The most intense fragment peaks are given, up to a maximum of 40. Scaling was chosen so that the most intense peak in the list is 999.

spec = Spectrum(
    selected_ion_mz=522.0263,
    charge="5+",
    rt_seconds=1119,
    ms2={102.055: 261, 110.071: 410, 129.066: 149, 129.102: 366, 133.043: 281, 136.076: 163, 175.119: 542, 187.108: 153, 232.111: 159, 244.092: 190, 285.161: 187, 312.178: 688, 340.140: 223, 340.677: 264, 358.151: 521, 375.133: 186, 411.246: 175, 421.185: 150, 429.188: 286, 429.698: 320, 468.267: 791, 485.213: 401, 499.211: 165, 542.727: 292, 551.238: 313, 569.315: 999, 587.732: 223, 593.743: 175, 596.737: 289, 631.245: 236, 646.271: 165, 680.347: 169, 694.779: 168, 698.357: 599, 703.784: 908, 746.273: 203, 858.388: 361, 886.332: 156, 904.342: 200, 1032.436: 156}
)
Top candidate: GYHASDDGTKC[Carbamidomethyl]VDVNEC[Carbamidomethyl]ETGVHR
Assignment confidence: secure, 99%
Elemental formula: C104H160N34O41S2
Precursor mass error: +1.1 ppm
Explained intensity: 91%
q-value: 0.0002
From protein: Fibulin-2 (FBLN2, P98095)
Organism: Homo sapiens
Observed mass: 2605.095 Da
Order not shown by the fragments: G1-H3, S5-D6, G8-T9, N15-E16
Fragment assignments: [(569.315, "y(5)+"), (703.784, "b(13)++"), (468.267, "y(4)+"), (312.178, "y(2)+"), (698.357, "y(6)+"), (175.119, "y(1)+"), (358.151, "b(3)+"), (110.071, "Imm-H"), (485.213, "y(8)-H2O++"), (858.388, "y(7)+"), (429.698, "y(7)++"), (551.238, "y(9)++"), (542.727, "y(9)-NH3++"), (596.737, "b(11)++"), (429.188, "b(4)+"), (133.043, "Imm-C(cam)"), (340.677, "y(6)-H2O++"), (102.055, "Imm-E"), (631.245, "b(6)+"), (587.732, "b(11)-H2O++"), (340.140, "b(3)-H2O+"), (746.273, "b(7)+"), (904.342, "b(9)+"), (244.092, "internal-NE"), (285.161, "y(5)++"), (375.133, "internal-C[Carbamidomethyl]VD"), (411.246, "y(3)+"), (680.347, "y(6)-H2O+"), (694.779, "b(13)-H2O++"), (646.271, "b(12)++"), (136.076, "Imm-Y"), (886.332, "b(9)-H2O+"), (1032.436, "b(10)+"), (421.185, "y(7)-NH3++")]

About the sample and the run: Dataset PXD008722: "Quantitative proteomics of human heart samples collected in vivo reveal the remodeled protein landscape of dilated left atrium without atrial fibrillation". Origin (species): Homo sapiens. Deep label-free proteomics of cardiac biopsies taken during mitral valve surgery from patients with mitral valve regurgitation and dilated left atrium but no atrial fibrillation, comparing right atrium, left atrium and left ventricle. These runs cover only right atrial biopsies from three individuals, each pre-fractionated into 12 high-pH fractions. Recorded for this sample: material: right atrium biopsy; clinical group: mitral valve regurgitation; fraction: 11. The protease used was trypsin. Which instrument and fragmentation? Q Exactive and HCD.